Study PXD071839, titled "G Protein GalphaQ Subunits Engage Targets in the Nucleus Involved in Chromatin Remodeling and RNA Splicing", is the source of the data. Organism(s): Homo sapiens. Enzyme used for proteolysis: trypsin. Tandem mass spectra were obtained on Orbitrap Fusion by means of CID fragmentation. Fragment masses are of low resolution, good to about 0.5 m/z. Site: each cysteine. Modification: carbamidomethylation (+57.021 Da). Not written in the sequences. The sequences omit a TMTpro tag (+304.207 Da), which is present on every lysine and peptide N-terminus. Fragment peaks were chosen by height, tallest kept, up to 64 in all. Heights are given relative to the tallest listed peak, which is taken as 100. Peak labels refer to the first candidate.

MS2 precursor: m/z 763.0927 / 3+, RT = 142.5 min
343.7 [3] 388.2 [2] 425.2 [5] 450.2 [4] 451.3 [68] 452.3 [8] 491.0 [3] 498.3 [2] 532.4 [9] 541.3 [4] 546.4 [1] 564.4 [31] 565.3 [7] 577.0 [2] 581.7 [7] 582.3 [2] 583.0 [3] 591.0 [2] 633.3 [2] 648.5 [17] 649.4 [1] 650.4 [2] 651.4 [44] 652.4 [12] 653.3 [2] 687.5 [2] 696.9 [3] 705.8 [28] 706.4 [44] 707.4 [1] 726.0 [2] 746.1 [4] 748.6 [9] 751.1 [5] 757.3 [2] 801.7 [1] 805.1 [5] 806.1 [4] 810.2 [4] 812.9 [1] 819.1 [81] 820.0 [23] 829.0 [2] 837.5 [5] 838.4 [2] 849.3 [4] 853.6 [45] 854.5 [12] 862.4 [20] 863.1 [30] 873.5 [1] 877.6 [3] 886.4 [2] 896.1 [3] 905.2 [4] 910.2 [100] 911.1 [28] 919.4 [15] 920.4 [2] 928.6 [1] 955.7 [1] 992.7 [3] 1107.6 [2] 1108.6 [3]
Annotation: y1 451.3, y2 564.4, y3 651.4, y5 877.6, y6 992.7, b3++ 343.7, b4 849.3, b4++ 425.2, b6++ 541.3, b7++ 591.0, b8++ 648.5, b9++ 705.8, b11++ 819.1, b12++ 862.4, b13++ 919.4, b9-H2O++ 696.9, b12-H2O++ 853.6, b13-H2O++ 910.2, b6-H2O++ or b2-NH3 532.4, y1 M+1 452.3, y2 M+1 565.3, y3 M+1 652.4
Putative peptide: MLHYMTVDDLLSLK
Match probability: 99%
Lower-ranked matches: none found
Calculated monoisotopic mass: 2286.2613 Da
Precursor mass error: -2.2 ppm
Share of listed intensity explained: 68%
Species: Homo sapiens
Order taken from the database: M1-H3, M5-T6